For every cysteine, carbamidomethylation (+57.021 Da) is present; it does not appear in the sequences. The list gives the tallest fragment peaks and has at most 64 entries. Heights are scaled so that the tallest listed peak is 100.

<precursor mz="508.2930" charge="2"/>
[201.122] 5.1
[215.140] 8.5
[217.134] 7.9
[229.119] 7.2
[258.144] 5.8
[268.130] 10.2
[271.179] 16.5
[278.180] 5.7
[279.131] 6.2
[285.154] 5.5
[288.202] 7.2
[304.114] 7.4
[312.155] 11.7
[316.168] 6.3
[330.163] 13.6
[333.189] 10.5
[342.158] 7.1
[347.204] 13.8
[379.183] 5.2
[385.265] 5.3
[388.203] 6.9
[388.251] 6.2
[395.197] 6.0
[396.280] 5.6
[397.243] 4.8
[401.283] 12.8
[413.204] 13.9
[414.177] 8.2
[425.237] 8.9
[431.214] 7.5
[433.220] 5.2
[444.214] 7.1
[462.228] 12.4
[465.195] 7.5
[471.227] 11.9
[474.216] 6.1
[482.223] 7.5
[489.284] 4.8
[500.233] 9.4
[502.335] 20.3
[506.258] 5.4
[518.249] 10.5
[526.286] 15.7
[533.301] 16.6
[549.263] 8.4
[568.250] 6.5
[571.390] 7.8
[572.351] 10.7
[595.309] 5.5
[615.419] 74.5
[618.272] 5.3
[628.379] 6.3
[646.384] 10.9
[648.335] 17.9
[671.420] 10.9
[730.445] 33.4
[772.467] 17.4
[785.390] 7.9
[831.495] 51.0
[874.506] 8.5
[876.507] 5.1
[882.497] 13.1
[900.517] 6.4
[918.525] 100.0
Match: PSTDLTLLR
Probability: 99%
Mods: none | Calculated monoisotopic mass: 1014.5710 Da | Error: +0.5 ppm | Share of listed intensity explained: 50% | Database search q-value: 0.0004 | Precursor neutral mass: 1014.571 Da | Order not shown by the fragments: L8-R9
Identified fragments:
[201.122] 5.1 = internal-DL-CO
[215.140] 8.5 = internal-LT
[217.134] 7.9 = ?
[229.119] 7.2 = internal-DL
[258.144] 5.8 = a3+
[268.130] 10.2 = b3-H2O+
[271.179] 16.5 = y2-NH3+
[278.180] 5.7 = ?
[279.131] 6.2 = ?
[285.154] 5.5 = ?
[288.202] 7.2 = y2+
[304.114] 7.4 = internal-STD
[312.155] 11.7 = internal-TDL-H2O
[316.168] 6.3 = ?
[330.163] 13.6 = internal-TDL
[333.189] 10.5 = ?
[342.158] 7.1 = ?
[347.204] 13.8 = ?
[379.183] 5.2 = ?
[385.265] 5.3 = ?
[388.203] 6.9 = ?
[388.251] 6.2 = ?
[395.197] 6.0 = ?
[396.280] 5.6 = ?
[397.243] 4.8 = ?
[401.283] 12.8 = y3+
[413.204] 13.9 = ?
[414.177] 8.2 = ?
[425.237] 8.9 = ?
[431.214] 7.5 = internal-TDLT
[433.220] 5.2 = ?
[444.214] 7.1 = ?
[462.228] 12.4 = ?
[465.195] 7.5 = ?
[471.227] 11.9 = ?
[474.216] 6.1 = ?
[482.223] 7.5 = ?
[489.284] 4.8 = ?
[500.233] 9.4 = ?
[502.335] 20.3 = y4+
[506.258] 5.4 = ?
[518.249] 10.5 = ?
[526.286] 15.7 = ?
[533.301] 16.6 = ?
[549.263] 8.4 = ?
[568.250] 6.5 = ?
[571.390] 7.8 = ?
[572.351] 10.7 = ?
[595.309] 5.5 = ?
[615.419] 74.5 = y5+
[618.272] 5.3 = ?
[628.379] 6.3 = ?
[646.384] 10.9 = ?
[648.335] 17.9 = ?
[671.420] 10.9 = ?
[730.445] 33.4 = y6+
[772.467] 17.4 = ?
[785.390] 7.9 = ?
[831.495] 51.0 = y7+
[874.506] 8.5 = ?
[876.507] 5.1 = ?
[882.497] 13.1 = ?
[900.517] 6.4 = y8-H2O+
[918.525] 100.0 = y8+

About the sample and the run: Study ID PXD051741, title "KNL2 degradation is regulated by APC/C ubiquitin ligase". Species: Arabidopsis thaliana. Sample details: extract: IgG bead affinity purification, in-gel tryptic digest. Protease used: trypsin. MS instrument: maXis.